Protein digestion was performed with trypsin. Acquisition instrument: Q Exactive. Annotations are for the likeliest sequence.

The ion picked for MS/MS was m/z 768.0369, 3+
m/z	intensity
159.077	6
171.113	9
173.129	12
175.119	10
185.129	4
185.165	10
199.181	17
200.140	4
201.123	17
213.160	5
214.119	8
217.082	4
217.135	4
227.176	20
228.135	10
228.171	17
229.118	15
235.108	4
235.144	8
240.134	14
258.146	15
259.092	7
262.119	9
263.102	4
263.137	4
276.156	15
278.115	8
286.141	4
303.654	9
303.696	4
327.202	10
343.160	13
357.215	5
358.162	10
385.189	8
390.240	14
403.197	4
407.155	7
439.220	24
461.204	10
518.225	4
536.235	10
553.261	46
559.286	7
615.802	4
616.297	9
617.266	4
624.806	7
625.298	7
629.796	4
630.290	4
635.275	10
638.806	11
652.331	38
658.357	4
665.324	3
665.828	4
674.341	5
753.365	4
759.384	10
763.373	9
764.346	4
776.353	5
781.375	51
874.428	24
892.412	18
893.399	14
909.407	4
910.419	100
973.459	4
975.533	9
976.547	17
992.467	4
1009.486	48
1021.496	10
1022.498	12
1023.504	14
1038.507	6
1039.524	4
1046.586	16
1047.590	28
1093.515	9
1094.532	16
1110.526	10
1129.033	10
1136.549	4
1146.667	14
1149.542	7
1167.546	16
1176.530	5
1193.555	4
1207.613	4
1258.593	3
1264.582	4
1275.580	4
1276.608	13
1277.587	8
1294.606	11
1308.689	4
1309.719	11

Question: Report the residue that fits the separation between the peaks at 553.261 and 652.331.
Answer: The residue mass of valine (V) is 99.068, which matches the gap of 99.070.

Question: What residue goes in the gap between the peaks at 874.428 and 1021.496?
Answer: Subtraction gives 147.068, which matches the residue mass of phenylalanine (F) (147.068).

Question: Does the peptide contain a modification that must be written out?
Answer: No, none to report.

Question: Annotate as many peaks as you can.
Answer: {"276.16": "y(2) +EK", "439.22": "y(3) +Y", "553.26": "y(4) +N", "652.33": "y(5) +V", "781.38": "y(6) +E", "910.42": "y(7) +E", "1009.49": "y(8) +V", "1110.53": "y(9) +T", "1167.55": "y(10) +G", "228.17": "b(2) +VK", "357.22": "b(3) +E", "658.36": "b(6) +GPF", "874.43": "b(8) +TD", "1021.50": "b(9) +F", "258.15": "y(2)-H2O", "536.24": "y(4)-NH3", "764.35": "y(6)-NH3", "892.41": "y(7)-H2O", "893.40": "y(7)-NH3", "992.47": "y(8)-NH3", "1093.52": "y(9)-NH3", "1149.54": "y(10)-H2O", "1264.58": "y(11)-NH3", "159.08": "GT internal", "173.13": "TV-CO internal", "201.12": "TV internal", "214.12": "VN internal", "217.08": "TD internal", "229.12": "VE internal", "235.11": "DF-CO internal", "259.09": "EE internal", "262.12": "FN internal", "263.10": "DF internal", "278.12": "NY internal", "343.16": "EVN internal", "358.16": "VEE internal", "403.20": "GPFT internal", "407.16": "NYE internal", "461.20": "PFTD internal", "1022.50": "b(9) isotope", "1023.50": "b(9) 2nd isotope"}

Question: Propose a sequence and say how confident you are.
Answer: {"VKEGPFTDFNGTVEEVNYEK": "very high"}

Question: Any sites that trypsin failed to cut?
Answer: No cut occurred after K2, so the count is 1.

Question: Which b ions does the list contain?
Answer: b2, b3, b6, b8 and b9.

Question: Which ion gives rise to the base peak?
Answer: m/z 910.419 is y(7): the last 7 residues (EEVNYEK), charge 1+.

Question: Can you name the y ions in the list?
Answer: y2, y3, y4, y5, y6, y7, y8, y9 and y10.